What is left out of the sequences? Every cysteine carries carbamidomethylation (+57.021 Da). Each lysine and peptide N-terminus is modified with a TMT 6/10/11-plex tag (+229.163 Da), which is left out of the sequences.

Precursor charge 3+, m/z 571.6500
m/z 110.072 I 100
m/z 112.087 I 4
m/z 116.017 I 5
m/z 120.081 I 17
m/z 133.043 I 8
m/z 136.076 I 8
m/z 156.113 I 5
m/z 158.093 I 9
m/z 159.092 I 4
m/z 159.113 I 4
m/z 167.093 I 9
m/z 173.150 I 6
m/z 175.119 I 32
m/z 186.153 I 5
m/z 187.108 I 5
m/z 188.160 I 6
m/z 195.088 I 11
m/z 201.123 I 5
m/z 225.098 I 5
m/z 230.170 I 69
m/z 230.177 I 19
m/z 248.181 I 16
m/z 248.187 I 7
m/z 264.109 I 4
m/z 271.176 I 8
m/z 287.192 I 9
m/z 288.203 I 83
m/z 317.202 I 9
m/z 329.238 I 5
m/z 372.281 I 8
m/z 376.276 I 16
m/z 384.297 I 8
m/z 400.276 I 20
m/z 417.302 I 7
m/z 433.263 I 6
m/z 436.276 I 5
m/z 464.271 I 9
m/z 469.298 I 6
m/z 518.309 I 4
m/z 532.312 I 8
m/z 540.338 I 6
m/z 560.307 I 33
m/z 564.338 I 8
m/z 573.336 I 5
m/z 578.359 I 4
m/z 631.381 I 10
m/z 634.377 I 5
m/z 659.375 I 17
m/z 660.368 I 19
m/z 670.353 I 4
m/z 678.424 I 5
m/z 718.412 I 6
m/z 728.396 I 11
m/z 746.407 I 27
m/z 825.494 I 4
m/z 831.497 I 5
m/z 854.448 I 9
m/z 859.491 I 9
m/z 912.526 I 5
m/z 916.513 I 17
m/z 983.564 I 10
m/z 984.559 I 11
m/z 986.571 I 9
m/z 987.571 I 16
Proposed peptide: GICVSLGHSVADLR
Estimated probability: 99%
Competing matches: none found
PTMs: only the fixed ones
Chemical formula: C70[13C]4H126N21[15N]O22S
Theoretical neutral mass: 1711.9242 Da
Intensity explained: 68%
Observed mass: 1711.928 Da
Order not shown by the fragments: V10-D12
Ion assignments:
175.12	y1+
288.20	y2+
573.34	y5+
660.37	y6+
854.45	y8+
287.19	b1+
400.28	b2+
560.31	b3+
659.38	b4+
746.41	b5+
859.49	b6+
916.51	b7+
158.09	y1-NH3+
271.18	y2-NH3+
728.40	b5-H2O+
372.28	a2+
532.31	a3+
631.38	a4+
718.41	a5+
831.50	a6+
159.11	int(VS-CO)
167.09	int(GH-CO)
187.11	int(VS)
195.09	int(GH)
201.12	int(SL)
225.10	int(HS)
110.07	H immonium
112.09	R-NH3 immonium
133.04	C(cam) immonium
230.17	intact tag

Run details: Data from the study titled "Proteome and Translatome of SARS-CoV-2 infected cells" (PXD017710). Origin (species): Homo sapiens. The sample: run type: fraction series; material: cells; fraction: 8. Digest: trypsin. Note that the data were acquired on Q Exactive HF with HCD fragmentation.